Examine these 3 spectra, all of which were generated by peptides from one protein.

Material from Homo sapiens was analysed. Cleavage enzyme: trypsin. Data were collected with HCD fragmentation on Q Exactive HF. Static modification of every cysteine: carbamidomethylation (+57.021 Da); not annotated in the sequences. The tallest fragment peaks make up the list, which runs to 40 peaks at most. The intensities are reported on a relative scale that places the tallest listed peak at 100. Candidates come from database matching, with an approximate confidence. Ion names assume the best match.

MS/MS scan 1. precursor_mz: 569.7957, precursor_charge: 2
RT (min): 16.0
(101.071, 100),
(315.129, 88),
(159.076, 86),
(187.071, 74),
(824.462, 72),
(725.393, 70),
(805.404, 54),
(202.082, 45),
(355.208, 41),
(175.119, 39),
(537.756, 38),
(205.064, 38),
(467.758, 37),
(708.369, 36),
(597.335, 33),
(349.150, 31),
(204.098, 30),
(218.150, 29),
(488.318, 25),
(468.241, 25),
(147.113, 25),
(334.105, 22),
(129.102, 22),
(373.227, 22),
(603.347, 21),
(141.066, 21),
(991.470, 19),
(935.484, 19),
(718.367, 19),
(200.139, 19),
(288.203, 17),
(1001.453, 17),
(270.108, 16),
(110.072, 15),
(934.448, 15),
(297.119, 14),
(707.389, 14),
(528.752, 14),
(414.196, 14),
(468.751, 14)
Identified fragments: 101.071 = imm(Q); 110.072 = imm(H); 129.102 = y_1-H2O+; 147.113 = y_1+; 159.076 = a_2+; 187.071 = b_2+; 200.139 = y_2-H2O+; 218.150 = y_2+; 297.119 = b_3-H2O+; 315.129 = b_3+; 355.208 = y_3+; 414.196 = b_4+; 467.758 = y_8-H2O++; 597.335 = y_5+; 707.389 = y_6-H2O+; 708.369 = y_6-NH3+; 725.393 = y_6+; 824.462 = y_7+
Top hit: DAQVQELHAK
Estimated confidence: 99%

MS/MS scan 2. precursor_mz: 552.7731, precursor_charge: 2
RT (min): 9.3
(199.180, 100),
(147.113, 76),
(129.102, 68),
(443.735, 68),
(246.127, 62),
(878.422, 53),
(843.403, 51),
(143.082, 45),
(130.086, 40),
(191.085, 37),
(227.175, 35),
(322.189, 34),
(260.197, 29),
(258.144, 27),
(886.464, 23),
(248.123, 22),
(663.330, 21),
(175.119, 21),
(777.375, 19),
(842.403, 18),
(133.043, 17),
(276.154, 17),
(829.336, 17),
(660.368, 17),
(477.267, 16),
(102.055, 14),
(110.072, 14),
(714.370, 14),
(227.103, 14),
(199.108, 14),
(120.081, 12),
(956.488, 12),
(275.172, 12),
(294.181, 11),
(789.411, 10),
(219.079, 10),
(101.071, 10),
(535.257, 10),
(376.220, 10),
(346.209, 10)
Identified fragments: 101.071 = imm(Q); 102.055 = imm(E); 129.102 = y_1-H2O+; 130.086 = y_1-NH3+; 147.113 = y_1+; 191.085 = a_2+; 219.079 = b_2+; 258.144 = y_2-NH3+; 275.172 = y_2+; 346.209 = y_3+; 443.735 = y_8++; 660.368 = y_6+; 789.411 = y_7+; 886.464 = y_8+
Top hit: SMPENTVAQK
Estimated confidence: 99%

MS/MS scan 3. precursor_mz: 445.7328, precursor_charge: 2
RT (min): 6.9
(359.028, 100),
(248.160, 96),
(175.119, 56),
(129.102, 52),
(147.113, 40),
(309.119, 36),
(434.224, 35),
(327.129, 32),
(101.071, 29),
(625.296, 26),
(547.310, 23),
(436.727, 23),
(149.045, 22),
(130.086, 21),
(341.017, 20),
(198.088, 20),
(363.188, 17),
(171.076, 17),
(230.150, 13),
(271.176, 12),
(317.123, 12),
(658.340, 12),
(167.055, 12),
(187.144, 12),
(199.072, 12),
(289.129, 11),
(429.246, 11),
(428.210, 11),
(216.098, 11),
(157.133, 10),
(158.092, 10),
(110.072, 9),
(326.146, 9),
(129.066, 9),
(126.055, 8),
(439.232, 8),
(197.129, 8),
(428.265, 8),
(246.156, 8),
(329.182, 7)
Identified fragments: 101.071 = a_1+; 129.102 = y_1-H2O+; 130.086 = y_1-NH3+; 147.113 = y_1+; 198.088 = b_2-H2O+; 199.072 = b_2-NH3+; 216.098 = b_2+; 230.150 = y_2-H2O+; 248.160 = y_2+; 326.146 = b_3-H2O+; 327.129 = b_3-NH3+; 329.182 = y_6-H2O++; 363.188 = y_3+; 434.224 = y_4+; 436.727 = parent-H2O++; 439.232 = b_4-H2O+; 547.310 = y_5+; 625.296 = b_6-H2O+; 658.340 = y_6-NH3+
Top hit: QSQLADTK
Estimated confidence: 99%

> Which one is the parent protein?
Myosin-10 (MYH10, P35580).